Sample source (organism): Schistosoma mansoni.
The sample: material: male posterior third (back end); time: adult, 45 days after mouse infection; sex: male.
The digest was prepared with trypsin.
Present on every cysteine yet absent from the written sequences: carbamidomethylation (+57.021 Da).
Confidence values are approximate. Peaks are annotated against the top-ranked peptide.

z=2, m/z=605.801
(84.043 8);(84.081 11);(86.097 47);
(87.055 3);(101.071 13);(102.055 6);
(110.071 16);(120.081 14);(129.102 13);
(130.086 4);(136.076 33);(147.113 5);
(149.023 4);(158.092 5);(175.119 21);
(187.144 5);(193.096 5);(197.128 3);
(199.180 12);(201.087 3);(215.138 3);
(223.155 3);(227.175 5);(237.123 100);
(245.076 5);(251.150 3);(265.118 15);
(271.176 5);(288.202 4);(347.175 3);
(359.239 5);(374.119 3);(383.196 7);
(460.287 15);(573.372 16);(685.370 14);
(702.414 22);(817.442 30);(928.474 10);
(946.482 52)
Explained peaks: 175.119 y1 +R | 288.202 y2 +L | 359.239 y3 +A | 460.287 y4 +T | 573.372 y5 +I | 702.414 y6 +E | 817.442 y7 +D | 946.482 y8 +E | 265.118 b2 +TY | 158.092 y1-NH3 | 271.176 y2-NH3 | 928.474 y8-H2O | 237.123 a2 | 187.144 int. IT-CO | 197.128 int. IT-H2O | 215.138 int. IT | 245.076 int. ED | 374.119 int. EDE | 84.043 imm. E-H2O | 86.097 imm. L/I | 102.055 imm. E | 136.076 imm. Y
Rank 1: TYEDEITALR
Confidence: very high
Molecular formula: C52H83N13O20
Monoisotopic mass: 1209.5877 Da
Explained intensity: 75%
Protein: LTD domain-containing protein (A0A5K4FFR4)
Protein's organism: Schistosoma mansoni
Observed mass: 1209.587 Da
Residues whose order the peaks leave open: T1-Y2